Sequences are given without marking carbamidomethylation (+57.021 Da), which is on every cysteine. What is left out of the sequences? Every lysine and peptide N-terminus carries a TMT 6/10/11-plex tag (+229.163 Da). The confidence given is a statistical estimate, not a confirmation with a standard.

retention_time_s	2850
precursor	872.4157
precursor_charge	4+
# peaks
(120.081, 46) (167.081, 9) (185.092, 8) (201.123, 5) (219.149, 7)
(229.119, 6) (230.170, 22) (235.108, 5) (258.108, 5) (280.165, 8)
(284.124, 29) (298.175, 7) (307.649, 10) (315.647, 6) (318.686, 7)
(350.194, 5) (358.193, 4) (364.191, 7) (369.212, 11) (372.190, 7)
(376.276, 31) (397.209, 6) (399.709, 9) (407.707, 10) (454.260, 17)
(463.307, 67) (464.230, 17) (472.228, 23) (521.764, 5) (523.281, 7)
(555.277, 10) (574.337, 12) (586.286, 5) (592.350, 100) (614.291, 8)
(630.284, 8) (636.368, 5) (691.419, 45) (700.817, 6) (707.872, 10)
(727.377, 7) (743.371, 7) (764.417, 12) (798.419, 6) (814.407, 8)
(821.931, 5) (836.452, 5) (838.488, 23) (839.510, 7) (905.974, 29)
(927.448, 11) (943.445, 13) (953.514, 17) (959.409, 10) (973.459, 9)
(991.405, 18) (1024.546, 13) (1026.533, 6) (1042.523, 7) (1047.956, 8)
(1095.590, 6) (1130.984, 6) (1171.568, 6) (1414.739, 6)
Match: SH[Oxidation]CIAEVENDEMPADLPSLAADFVESK with a potassium ion in place of a proton (+37.956 Da); the site is not settled
Est. probability: 90%
Source protein: Albumin (ALB, P02768)
Location: 311-337
Peak annotations:
376.276  y1 +K
463.307  y2 +S
592.350  y3 +E
691.419  y4 +V
838.488  y5 +F
953.514  y6 +D
1024.546  y7 +A
1095.590  y8 +A
630.284  b3 +SH[Oxidation]C
315.647  b3^2
743.371  b4 +I
372.190  b4^2
814.407  b5 +A
407.707  b5^2
943.445  b6 +E
472.228  b6^2
1042.523  b7 +V
521.764  b7^2
1171.568  b8 +E
586.286  b8^2
700.817  b10^2 +ND
991.405  b15^2
574.337  y3-H2O
1130.984  b18-H2O^2
167.081  int PS-H2O
185.092  int PS
201.123  int SL
229.119  int EV
258.108  int AAD
280.165  int LPS-H2O
284.124  int PAD
298.175  int LPS
369.212  int PSLA
397.209  int PADL
555.277  int PSLAAD
120.081  immonium F
230.170  cleaved tag

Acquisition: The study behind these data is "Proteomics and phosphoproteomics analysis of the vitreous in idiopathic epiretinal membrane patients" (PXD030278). Sample origin: Homo sapiens. Recorded for this sample: material: vitreous humor. The proteins were cleaved with trypsin. Fragment spectra were generated by HCD and measured on Orbitrap Exploris 480.